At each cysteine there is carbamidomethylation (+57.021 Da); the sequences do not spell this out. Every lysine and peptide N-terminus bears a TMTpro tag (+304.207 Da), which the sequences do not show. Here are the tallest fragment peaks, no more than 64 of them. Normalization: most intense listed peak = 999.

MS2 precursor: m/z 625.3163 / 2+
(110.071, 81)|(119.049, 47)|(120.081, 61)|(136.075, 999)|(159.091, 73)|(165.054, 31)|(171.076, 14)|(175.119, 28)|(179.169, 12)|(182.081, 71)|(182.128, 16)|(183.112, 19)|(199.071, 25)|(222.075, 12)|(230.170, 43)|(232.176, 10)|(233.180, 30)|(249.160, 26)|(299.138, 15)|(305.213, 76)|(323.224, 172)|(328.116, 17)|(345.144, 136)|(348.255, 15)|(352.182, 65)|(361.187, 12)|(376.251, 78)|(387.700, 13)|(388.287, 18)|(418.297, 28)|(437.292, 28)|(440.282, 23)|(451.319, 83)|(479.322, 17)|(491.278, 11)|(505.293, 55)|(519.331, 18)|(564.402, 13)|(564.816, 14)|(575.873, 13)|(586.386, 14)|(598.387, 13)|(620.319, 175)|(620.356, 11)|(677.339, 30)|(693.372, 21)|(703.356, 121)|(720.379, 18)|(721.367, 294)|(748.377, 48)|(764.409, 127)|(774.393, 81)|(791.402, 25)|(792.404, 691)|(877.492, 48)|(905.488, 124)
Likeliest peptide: AEDTALYY
Assignment confidence: favoured, 75%
Lower-ranked matches: AEDTAIYY, outside chance, 20%
These differ only by I and L, which have the same mass.
Ion assignments (best match): 136.08: immonium Y, 182.08: y1, 305.21: intact tag, 345.14: y2, 348.26: a1, 376.25: b1, 505.29: b2, 620.32: b3, 693.37: a4, 703.36: b4-H2O, 721.37: b4, 764.41: a5, 774.39: b5-H2O, 792.40: b5, 877.49: a6, 905.49: b6

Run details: The sample was taken from Homo sapiens. The peptides come from proteins digested with trypsin. The fragmentation method was HCD, and the measurements were made on Orbitrap Exploris 480.